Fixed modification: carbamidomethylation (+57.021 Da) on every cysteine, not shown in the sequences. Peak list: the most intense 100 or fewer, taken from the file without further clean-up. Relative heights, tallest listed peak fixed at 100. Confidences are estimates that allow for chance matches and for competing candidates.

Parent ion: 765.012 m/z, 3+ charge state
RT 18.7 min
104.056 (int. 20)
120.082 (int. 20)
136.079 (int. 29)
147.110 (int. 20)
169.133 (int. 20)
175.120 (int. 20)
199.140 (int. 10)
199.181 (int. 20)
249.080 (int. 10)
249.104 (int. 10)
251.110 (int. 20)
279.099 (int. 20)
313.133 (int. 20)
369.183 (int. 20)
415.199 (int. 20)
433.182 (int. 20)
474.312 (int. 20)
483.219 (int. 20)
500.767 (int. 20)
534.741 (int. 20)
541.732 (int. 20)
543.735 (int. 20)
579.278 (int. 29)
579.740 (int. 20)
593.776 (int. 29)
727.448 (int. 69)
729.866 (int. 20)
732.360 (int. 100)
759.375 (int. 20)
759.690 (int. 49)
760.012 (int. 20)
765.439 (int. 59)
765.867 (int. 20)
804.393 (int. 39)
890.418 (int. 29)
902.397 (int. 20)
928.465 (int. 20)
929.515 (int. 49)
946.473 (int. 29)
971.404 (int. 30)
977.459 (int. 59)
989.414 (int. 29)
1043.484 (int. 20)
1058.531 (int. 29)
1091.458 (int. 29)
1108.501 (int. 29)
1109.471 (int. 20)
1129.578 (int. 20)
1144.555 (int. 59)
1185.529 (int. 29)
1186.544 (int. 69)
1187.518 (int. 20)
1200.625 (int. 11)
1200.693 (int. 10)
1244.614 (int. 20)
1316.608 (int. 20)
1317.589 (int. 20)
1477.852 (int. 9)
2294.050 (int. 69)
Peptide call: DGSEIRDESPVMSSAGELEER
Match confidence: 90%
Modified residues: none | Elemental formula: C91H149N27O40S | Share of listed intensity explained: 29% | Cleavages seen: 8 of 20 | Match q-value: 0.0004 | Residues the ladder does not order: D1-E8, S14-A15, G16-E20
Fragment assignments: {"104.056": "imm. M", "175.120": "y1", "415.199": "y3-H2O", "534.741": "b10-H2O 2+", "543.735": "b10 2+", "732.360": "y6", "890.418": "y8", "902.397": "b8", "971.404": "b9-H2O", "977.459": "y9", "989.414": "b9", "1091.458": "y10-NH3", "1108.501": "y10", "1185.529": "b11", "1316.608": "b12"}

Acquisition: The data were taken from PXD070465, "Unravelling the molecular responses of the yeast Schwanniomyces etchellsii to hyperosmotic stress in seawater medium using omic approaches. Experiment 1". Sample details: organism: Schwanniomyces etchellsii; strain: CECT 11406; material: yeast cells. Protein digestion was performed with trypsin. MS used: TripleTOF 6600+.